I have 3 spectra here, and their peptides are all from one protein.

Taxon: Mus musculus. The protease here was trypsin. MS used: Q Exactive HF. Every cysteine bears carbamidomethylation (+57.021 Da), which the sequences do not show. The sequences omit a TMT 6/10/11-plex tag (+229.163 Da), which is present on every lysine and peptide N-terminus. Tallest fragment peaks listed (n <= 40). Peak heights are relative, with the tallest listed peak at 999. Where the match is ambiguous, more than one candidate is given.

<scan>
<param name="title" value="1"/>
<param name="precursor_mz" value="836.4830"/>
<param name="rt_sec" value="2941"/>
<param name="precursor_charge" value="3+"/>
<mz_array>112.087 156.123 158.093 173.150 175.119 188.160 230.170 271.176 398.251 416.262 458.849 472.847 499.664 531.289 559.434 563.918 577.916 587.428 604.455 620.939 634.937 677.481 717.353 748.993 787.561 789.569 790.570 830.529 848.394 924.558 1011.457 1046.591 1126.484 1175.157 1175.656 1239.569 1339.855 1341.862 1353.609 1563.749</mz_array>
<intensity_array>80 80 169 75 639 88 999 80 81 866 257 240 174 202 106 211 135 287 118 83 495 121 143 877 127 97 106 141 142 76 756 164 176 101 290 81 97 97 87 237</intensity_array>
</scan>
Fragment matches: 175.119: y1 | 416.262: y3 | 531.289: y4 | 717.353: y6 | 848.394: y7 | 1011.457: y8 | 1126.484: y9 | 1239.569: y10 | 1353.609: y11 | 1563.749: y13 | 587.428: b1 | 472.847: b2++ | 577.916: b4++ | 634.937: b5++ | 748.993: b7++ | 830.529: b8++ | 924.558: b10++ | 1046.591: b12++ | 158.093: y1-NH3 | 271.176: y2-NH3 | 398.251: y3-H2O | 559.434: a1 | 112.087: immonium R-NH3 | 230.170: cleaved tag
Rank 1: KKPLNIDYMGEDQLR
Conf.: very strong, 99%
Alternatives: nothing close

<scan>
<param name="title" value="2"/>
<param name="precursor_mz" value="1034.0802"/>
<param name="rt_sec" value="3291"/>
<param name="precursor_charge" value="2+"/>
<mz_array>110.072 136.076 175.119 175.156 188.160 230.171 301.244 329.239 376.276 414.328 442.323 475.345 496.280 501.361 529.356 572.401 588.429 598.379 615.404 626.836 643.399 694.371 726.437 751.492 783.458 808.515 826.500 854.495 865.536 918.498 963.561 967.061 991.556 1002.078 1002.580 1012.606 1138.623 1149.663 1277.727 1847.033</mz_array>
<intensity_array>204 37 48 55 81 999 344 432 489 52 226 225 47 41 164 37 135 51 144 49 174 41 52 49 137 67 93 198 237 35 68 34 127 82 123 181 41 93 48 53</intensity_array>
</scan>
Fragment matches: 376.276: y1 | 475.345: y2 | 588.429: y3 | 751.492: y4 | 808.515: y5 | 865.536: y6 | 1012.606: y7 | 1149.663: y8 | 1277.727: y10 | 329.239: b1 | 442.323: b2 | 529.356: b3 | 643.399: b4 | 918.498: b7 | 726.437: b5-CH4SO | 783.458: b6-CH4SO | 854.495: b7-CH4SO | 991.556: b8-CH4SO | 1138.623: b9-CH4SO | 301.244: a1 | 414.328: a2 | 501.361: a3 | 615.404: a4 | 1002.078: p-CH4SO++ | 110.072: immonium H | 136.076: immonium Y | 230.171: cleaved tag | 1002.580: p-CH4SO++ iso1
Rank 1: VLSNM(ox)GAHFGGYLVK
Conf.: very strong, 99%
Alternatives: nothing close

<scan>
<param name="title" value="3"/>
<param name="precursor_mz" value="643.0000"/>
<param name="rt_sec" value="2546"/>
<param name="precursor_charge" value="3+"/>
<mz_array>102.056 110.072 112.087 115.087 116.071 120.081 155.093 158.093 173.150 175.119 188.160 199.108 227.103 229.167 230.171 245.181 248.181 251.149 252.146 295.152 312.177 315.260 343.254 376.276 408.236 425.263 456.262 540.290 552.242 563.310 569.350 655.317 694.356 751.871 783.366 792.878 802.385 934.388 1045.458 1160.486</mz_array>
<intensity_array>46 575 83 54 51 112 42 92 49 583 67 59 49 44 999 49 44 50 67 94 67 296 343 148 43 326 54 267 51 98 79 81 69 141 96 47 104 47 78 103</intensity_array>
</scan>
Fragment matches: 175.119: y1 | 312.177: y2 | 425.263: y3 | 540.290: y4 | 655.317: y5 | 802.385: y6 | 792.878: y13++ | 343.254: b1 | 569.350: b3 | 456.262: b6++ | 563.310: b8++ | 694.356: b10++ | 751.871: b11++ | 158.093: y1-NH3 | 295.152: y2-NH3 | 408.236: y3-NH3 | 315.260: a1 | 199.108: internal-PE-CO | 227.103: internal-PE | 251.149: internal-IH | 102.056: immonium E | 110.072: immonium H | 112.087: immonium R-NH3 | 120.081: immonium F | 230.171: cleaved tag
Rank 1: IPEGERVDFDDIHR
Conf.: very strong, 99%
Alternatives: nothing close

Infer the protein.
Troponin T, slow skeletal muscle (Tnnt1, O88346).

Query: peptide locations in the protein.
IPEGERVDFDDIHR (55-68), VLSNMGAHFGGYLVK (153-167), KKPLNIDYMGEDQLR (190-204).

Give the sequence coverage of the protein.
They cover 17% of the protein, 44 of its 262 residues.